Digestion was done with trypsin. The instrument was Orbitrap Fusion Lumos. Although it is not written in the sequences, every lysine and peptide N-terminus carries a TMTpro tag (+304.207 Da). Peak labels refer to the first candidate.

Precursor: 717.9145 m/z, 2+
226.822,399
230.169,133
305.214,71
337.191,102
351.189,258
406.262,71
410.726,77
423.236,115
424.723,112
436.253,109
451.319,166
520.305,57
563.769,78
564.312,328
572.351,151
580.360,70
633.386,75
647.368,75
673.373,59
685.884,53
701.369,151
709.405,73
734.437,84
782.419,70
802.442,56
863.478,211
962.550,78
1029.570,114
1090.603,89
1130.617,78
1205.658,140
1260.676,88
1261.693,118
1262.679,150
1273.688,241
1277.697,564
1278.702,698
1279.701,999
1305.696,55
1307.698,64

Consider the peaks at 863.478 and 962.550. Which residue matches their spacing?
Gap: 99.072 | Match: valine (V) | Residue mass: 99.068

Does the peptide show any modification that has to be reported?
Nope.

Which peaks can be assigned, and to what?
whole tag at 305.214, b1 at 406.262, b2 at 520.305, y5 at 572.351, b3 at 633.386, p-NH3++ at 709.405, b4 at 734.437, y7 at 802.442, b5 at 863.478, b6 at 962.550, y9 at 1029.570, b7 at 1090.603

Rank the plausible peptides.
1) TNLTEVQVAR (confidence 99%)